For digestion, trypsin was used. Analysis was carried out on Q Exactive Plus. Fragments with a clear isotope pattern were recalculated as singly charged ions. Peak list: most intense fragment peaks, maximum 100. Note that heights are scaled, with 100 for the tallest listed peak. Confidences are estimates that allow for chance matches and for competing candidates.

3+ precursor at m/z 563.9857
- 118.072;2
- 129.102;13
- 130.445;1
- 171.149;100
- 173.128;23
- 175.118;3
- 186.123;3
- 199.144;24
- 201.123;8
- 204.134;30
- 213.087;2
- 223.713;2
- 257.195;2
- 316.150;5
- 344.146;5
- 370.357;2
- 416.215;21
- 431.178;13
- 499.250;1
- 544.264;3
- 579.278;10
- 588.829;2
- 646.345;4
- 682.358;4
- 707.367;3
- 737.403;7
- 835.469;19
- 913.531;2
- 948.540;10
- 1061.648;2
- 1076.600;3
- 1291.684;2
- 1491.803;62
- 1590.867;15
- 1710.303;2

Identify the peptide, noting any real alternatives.
VVSLDDLIKKYPDGK
Probability correct: 99%

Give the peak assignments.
{"y1-H2O": 129.10, "a2": 171.15, "int SL-CO": 173.13, "y2-H2O": 186.12, "b2": 199.14, "int SL": 201.12, "y2": 204.13, "int PD": 213.09, "int KK": 257.20, "int SLD": 316.15, "int LDD": 344.15, "y4": 416.22, "int SLDD": 431.18, "y5": 579.28, "y10^2": 588.83, "y11^2": 646.35, "y6": 707.37, "y13-H2O^2": 737.40, "y7": 835.47, "y8": 948.54, "y9": 1061.65, "y11": 1291.68, "y13": 1491.80, "y14": 1590.87}

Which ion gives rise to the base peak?
The peak at m/z 171.149 is assigned to a2, which represents the first 2 residues (VV), charge 1+, minus CO.

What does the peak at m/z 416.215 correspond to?
The ion observed at m/z 416.215 is y4. It represents the last 4 residues (PDGK), charge 1+.